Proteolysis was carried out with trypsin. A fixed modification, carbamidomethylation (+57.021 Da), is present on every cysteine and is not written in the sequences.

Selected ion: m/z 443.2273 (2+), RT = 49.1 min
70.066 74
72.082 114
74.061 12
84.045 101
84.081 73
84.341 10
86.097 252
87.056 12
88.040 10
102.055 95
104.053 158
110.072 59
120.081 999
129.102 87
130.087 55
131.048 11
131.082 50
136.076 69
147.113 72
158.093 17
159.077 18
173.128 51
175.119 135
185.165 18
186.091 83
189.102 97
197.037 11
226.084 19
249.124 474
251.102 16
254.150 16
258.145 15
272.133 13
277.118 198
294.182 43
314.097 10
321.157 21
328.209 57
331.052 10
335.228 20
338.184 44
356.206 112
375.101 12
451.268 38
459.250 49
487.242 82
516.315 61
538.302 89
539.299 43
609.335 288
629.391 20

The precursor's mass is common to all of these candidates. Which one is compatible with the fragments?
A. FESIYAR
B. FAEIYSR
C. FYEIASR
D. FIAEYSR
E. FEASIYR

FEASIYR, candidate E. Totals of matched b and y ions: 3 for A, 2 for B, 1 for C, 1 for D and 6 for E.

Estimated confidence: high
Marked peaks:
E-H2O immonium 84.045
L/I immonium 86.097
E immonium 102.055
F immonium 120.081
internal-AS-CO 131.082
Y immonium 136.076
y1-NH3 158.093
internal-AS 159.077
y1 175.119
a2 249.124
b2 277.118
y2-NH3 321.157
y2 338.184
y3 451.268
y4 538.302
y5 609.335